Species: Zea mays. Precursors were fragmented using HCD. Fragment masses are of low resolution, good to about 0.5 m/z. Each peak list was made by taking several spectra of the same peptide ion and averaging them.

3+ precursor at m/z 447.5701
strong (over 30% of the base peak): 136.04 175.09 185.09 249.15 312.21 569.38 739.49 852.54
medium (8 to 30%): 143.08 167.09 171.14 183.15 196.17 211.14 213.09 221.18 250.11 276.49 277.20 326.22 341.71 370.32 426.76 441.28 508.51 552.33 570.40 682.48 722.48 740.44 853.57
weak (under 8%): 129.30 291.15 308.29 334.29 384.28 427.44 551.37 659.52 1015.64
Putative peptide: DPLYLGLQEHR (99%)
Chemical formula: C60H93N17O18 | Theoretical neutral mass: 1339.6884 Da | Intensity explained: 72% | Bond coverage: 9 of 10 | Order taken from the database: D1-P2
Fragment ions: 175.09 [y(1)], 312.21 [y(2)], 441.28 [y(3)], 221.18 [y(3)++], 569.38 [y(4)], 682.48 [y(5)], 341.71 [y(5)++], 739.49 [y(6)], 370.32 [y(6)++], 852.54 [y(7)], 426.76 [y(7)++], 1015.64 [y(8)], 508.51 [y(8)++], 213.09 [b(2)], 326.22 [b(3)], 659.52 [b(6)], 551.37 [y(4)-H2O], 552.33 [y(4)-NH3], 308.29 [b(3)-H2O], 185.09 [a(2)], 136.04 [Y immonium], 570.40 [y(4) isotope], 740.44 [y(6) isotope], 853.57 [y(7) isotope]